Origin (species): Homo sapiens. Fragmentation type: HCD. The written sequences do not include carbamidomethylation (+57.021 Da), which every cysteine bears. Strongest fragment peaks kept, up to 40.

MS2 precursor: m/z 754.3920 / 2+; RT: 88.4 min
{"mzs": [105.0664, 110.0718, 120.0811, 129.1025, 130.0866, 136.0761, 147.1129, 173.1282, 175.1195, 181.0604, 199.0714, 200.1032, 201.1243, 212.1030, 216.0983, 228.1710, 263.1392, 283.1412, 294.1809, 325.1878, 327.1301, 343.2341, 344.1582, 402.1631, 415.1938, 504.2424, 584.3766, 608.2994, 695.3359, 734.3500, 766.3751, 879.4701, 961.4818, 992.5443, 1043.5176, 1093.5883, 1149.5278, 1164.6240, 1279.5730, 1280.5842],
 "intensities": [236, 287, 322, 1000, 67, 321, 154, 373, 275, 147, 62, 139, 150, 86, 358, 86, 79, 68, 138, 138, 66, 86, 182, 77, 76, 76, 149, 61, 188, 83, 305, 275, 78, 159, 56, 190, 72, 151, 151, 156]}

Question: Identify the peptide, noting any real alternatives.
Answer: SQQATLLASNEAFK
Probability: 99%

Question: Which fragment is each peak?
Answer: 129.1025 is y1-H2O, 216.0983 is b2, 120.0811 is F immonium, 766.3751 is y7, 1093.5883 is y10, 695.3359 is y6, 344.1582 is b3, 992.5443 is y9, 147.1129 is y1, 1164.6240 is y11, 294.1809 is y2, 402.1631 is internal ASNE, 415.1938 is b4, 130.0866 is y1-NH3, 327.1301 is b3-NH3, 199.0714 is b2-NH3, 608.2994 is y5

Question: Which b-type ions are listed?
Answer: b2, b3 and b4.

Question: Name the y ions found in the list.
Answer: y1, y2, y5, y6, y7, y9, y10 and y11.

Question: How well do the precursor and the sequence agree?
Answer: +1.1 ppm, based on a calculated m/z of 754.3912.

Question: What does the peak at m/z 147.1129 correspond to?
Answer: m/z 147.1129, ion y1, the last residue (K), charge 1+.